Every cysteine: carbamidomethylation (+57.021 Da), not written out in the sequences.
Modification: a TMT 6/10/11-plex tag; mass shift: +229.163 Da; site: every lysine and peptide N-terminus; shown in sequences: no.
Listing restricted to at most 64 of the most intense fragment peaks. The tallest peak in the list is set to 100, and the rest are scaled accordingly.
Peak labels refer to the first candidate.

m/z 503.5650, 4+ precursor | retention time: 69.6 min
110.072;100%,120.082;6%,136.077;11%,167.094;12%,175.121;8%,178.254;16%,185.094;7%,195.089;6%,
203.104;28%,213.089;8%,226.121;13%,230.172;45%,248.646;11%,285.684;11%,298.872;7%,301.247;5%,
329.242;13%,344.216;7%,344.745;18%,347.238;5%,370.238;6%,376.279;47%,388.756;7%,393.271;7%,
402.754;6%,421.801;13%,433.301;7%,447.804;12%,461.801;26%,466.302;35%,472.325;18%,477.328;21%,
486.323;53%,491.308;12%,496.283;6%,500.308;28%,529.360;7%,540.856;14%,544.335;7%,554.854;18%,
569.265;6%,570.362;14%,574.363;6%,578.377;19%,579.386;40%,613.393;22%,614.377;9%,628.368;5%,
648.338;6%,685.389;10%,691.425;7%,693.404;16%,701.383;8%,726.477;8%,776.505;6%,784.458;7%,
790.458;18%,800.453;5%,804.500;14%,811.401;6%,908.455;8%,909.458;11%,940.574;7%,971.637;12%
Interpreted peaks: 376.279 y1; 477.328 y2; 578.377 y3; 693.404 y4; 790.458 y5; 421.801 b4²⁺; 971.637 b5; 486.323 b5²⁺; 554.854 b6²⁺; 370.238 b6³⁺; 110.072 imm. H; 230.172 tag ion
Suggested sequence: KALAEHLPDTTK
Assignment confidence: very strong
Next best: none in contention
Modifications: only the fixed ones | Formula: C82[13C]12H158N19[15N]3O25 | Theoretical neutral mass: 2010.2082 Da | Mass error: +11.3 ppm | Backbone bonds with an ion: 8 of 11 | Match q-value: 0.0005 | Taxon: Desulfitobacterium hafniense | Residues the ladder does not order: K1-A4

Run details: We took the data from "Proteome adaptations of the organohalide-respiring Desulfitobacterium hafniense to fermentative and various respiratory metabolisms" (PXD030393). The origin of the sample is Desulfitobacterium hafniense DCB-2. Experimental condition: strain: DCB-2; material: cells; extract: OFF-Gel peptide fraction; fraction: 09. Enzymatic digestion was performed using trypsin. Fragmentation: HCD; instrument: Orbitrap Fusion Lumos.